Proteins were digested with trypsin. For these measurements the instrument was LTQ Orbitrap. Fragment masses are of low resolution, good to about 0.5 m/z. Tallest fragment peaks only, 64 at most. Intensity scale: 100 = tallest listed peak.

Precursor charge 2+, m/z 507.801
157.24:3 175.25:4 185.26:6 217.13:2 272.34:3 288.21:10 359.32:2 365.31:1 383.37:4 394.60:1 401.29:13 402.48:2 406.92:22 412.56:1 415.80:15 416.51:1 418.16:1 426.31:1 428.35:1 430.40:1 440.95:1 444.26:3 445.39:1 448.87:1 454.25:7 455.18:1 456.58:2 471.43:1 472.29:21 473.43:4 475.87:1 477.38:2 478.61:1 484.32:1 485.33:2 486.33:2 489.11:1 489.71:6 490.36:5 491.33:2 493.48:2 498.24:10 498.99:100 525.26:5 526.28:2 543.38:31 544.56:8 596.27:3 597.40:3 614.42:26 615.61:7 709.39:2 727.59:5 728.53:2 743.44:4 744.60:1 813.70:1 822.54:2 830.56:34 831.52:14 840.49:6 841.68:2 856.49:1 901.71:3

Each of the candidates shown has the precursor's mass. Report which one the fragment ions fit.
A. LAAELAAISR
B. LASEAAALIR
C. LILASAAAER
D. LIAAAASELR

(B)
Ion matches (b and y): 7 for A, 14 for B, 5 for C and 7 for D.

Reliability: confident, 99%
Peak labels:
175.25,y1
185.26,b2
288.21,y2
401.29,b4 or y3
406.92,y8-18^2
415.80,y8^2
444.26,a5
454.25,b5-18
455.18,b5-18 iso1
472.29,b5 or y4
498.99,parent-18^2
525.26,b6-18
526.28,b6-18 iso1
543.38,y5
544.56,y5 iso1
596.27,b7-18
597.40,y6-17
614.42,y6
615.61,y6 iso1
709.39,b8-18
727.59,b8
728.53,b8 iso1
743.44,y7
744.60,y7 iso1
830.56,y8
831.52,y8 iso1
840.49,b9
841.68,b9 iso1
901.71,y9